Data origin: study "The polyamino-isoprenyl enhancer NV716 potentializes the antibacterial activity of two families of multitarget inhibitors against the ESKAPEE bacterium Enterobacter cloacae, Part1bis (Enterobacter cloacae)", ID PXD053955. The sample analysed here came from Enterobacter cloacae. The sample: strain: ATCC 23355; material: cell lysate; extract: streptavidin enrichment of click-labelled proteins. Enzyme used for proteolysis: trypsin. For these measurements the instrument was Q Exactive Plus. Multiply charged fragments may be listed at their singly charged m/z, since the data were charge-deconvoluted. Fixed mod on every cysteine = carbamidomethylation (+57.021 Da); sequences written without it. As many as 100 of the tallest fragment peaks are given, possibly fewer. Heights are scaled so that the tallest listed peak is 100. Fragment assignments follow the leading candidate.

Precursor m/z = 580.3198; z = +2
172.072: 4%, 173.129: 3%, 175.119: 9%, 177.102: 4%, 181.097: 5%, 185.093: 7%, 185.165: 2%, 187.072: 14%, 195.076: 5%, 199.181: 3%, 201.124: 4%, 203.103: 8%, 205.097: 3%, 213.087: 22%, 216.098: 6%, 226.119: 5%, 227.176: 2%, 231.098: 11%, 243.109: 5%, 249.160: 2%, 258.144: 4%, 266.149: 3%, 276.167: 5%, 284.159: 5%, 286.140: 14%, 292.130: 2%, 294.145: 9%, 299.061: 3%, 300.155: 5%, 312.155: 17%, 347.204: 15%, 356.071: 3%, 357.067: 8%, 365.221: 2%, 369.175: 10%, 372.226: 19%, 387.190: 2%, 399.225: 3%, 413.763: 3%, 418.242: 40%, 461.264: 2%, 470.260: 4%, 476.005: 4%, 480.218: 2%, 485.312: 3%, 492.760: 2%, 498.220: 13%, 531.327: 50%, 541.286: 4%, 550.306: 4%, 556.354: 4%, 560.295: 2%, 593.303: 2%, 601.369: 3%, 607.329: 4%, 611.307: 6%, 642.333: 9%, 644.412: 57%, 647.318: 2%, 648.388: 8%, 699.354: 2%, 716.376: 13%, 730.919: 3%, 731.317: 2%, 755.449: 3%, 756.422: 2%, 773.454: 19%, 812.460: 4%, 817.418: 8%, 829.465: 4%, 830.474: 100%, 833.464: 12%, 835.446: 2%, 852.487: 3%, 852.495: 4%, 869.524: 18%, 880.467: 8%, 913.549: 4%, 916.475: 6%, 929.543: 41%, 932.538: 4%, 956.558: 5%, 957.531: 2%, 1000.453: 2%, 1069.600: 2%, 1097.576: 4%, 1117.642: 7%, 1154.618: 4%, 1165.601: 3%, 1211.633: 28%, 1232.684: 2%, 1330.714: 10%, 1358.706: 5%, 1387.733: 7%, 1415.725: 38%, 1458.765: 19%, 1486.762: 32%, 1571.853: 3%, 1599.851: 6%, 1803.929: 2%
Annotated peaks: 175.12 y_1, 276.17 y_2, 347.20 y_3, 418.24 y_4, 531.33 y_5, 644.41 y_6, 773.45 y_7, 830.47 y_8, 929.54 y_9, 231.10 b_2, 387.19 b_4, 755.45 y_7-H2O, 756.42 y_7-NH3, 812.46 y_8-H2O, 213.09 b_2-H2O, 312.16 b_3-H2O, 369.18 b_4-H2O, 498.22 b_5-H2O, 611.31 b_6-H2O, 203.10 a_2, 173.13 int TV-CO, 187.07 int GE, 199.18 int LL-CO, 201.12 int TV, 227.18 int LL, 258.14 int TVG, 286.14 int VGE, 300.16 int GEL, 399.23 int VGEL
Hits:
* ETVGELLAATR, 99%
PTMs: none; Chemical formula: C49H86N14O18; Calculated monoisotopic mass: 1158.6245 Da; Precursor mass error: +0.5 ppm; Matched intensity: 52%; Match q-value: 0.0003; Source protein: Argininosuccinate lyase (argH, A0A7H8UBJ1); Taxon: Enterobacter cloacae; Precursor neutral mass: 1158.625 Da; Order not fixed by the main ion series: E1-T2